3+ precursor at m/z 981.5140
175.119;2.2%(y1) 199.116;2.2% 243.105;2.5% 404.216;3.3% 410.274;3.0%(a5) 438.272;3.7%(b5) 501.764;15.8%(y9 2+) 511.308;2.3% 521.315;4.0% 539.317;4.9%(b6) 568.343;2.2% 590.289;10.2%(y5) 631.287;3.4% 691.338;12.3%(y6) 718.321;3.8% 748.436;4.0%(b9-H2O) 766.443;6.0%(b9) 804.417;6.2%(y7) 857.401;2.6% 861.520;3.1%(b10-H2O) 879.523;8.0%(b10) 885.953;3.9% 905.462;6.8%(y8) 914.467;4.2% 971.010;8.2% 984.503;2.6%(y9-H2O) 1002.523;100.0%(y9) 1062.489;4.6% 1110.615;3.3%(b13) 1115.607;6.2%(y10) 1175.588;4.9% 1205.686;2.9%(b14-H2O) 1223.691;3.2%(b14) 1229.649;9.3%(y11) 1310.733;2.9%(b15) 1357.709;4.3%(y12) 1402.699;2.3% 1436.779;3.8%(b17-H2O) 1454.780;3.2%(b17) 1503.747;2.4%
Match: GLGPLTGGILGSSLSGSMQNLPTLTGEQTR
Estimated probability: 99%
Chemical formula: C124H212N36O44S; Calculated mass: 2941.5179 Da; Matched intensity: 80%; Cleavages seen: 17 of 29; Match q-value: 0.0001; Protein: Transmembrane protein (TGME49_311230, A0A125YPQ0); Residues: 3824-3853; Organism: Toxoplasma gondii; Observed mass: 2941.520 Da; Residues whose order the peaks leave open: G1-L5, G7-I9, G11-S13, G16-S17, G26-T29

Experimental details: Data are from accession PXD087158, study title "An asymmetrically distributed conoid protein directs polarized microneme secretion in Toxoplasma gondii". The sample derives from Toxoplasma gondii ME49. Recorded for this sample: extract: streptavidin enrichment of biotinylated proteins, in-gel tryptic digest. Cleaved with trypsin.